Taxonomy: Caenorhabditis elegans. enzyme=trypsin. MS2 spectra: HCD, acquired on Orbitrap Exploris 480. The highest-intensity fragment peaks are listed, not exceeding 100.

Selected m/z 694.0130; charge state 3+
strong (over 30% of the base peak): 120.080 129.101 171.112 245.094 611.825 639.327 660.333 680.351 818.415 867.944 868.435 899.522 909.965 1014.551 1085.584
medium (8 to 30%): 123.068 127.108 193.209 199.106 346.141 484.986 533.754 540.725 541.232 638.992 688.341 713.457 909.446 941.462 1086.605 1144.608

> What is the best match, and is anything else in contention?
TPM[Oxidation]VFEHHAN[Deamidated]GEVVNLIR (confidence 99%)

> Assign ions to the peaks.
* 713.46 = y6
* 899.52 = y8
* 1014.55 = y9
* 1085.58 = y10
* 611.83 = y11++
* 680.35 = y12++
* 818.42 = y14++
* 867.94 = y15++
* 941.46 = y16++
* 199.11 = b2
* 346.14 = b3
* 171.11 = a2
* 688.34 = precursor-NH3+++
* 245.09 = PM[Oxidation] internal
* 120.08 = immonium F

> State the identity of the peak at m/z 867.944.
The identity of the m/z 867.944 peak is y15++: the last 15 residues (VFEHHANGEVVNLIR), charge 2+.